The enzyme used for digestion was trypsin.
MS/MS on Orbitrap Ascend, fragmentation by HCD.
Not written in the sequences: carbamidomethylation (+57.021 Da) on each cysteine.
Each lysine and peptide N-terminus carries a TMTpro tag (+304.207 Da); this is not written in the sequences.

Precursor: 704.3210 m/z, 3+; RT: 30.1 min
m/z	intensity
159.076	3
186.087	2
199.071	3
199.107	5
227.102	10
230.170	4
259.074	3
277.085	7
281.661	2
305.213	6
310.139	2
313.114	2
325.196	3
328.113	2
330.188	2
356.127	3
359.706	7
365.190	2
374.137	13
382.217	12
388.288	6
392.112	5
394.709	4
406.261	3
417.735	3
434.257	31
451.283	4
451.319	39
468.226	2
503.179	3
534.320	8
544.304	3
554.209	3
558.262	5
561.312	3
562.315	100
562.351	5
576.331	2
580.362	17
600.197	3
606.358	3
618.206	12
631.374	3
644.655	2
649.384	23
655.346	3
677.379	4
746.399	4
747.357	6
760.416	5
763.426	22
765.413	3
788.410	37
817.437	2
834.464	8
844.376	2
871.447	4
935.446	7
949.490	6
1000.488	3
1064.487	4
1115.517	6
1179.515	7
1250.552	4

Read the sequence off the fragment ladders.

For precursor m/z 704.3210 and charge 3+: neutral mass 2109.941 Da.

For the y series, read from the C-terminus and start from water plus a proton (19.018):
y1 451.319: +432.301 = K(+304.21)
y2 580.362: +129.043 = E
y3 747.357: +166.995 = S(+79.97)
How far from the last y ion to MH+? 1363.59 = an unassigned stretch

b series read N-terminus first; origin at a proton (1.007):
b1 434.257: +433.250 = E with the terminal +304.21
b2 562.315: +128.058 = Q
b4 788.410: +226.095 = a gap that may be E + P (this step gives no order)
b5 935.446: +147.036 = M(+15.99)
b6 1064.487: +129.041 = E
b7 1179.515: +115.028 = D
b8 1250.552: +71.037 = A

Given the precursor mass, the b ion at 1250.552 and the y ion at 747.357 break bonds that are 114.05 apart: N

Partial sequence: EQ(226.095 Da)M[Oxidation]EDANS[Phospho]EK.

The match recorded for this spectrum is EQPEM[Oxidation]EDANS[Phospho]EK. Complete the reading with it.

The gap of 226.095 is PE, calculated 226.095.
Whole peptide: calculated 2109.942 Da, measured 2109.941.

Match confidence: 0.99
What each peak is: y1 (451.319), y2 (580.362), y3 (747.357), b1 (434.257), b2 (562.315), b4 (788.410), b5 (935.446), b6 (1064.487), b7 (1179.515), b8 (1250.552), y2-H2O (562.351), y3-H3PO4 (649.384), y3-H3PO4^2 (325.196), y4-H3PO4 (763.426), y4-NH3 (844.376), y4-H3PO4^2 (382.217), y5-H3PO4 (834.464), y5-H3PO4^2 (417.735), y6-H3PO4 (949.490), b2-H2O (544.304), b5-CH4SO (871.447), b6-CH4SO (1000.488), b7-CH4SO (1115.517), a1 (406.261), a2 (534.320), a3 (631.374), a4 (760.416), AN internal (186.087), PE-CO internal (199.107), PE internal (227.102), EM[Oxidation]-H2O internal (259.074), EM[Oxidation] internal (277.085), PEM[Oxidation]-H2O internal (356.127), PEM[Oxidation] internal (374.137), M[Oxidation]ED internal (392.112), PEM[Oxidation]E internal (503.179), PEM[Oxidation]ED internal (618.206), tag ion (305.213)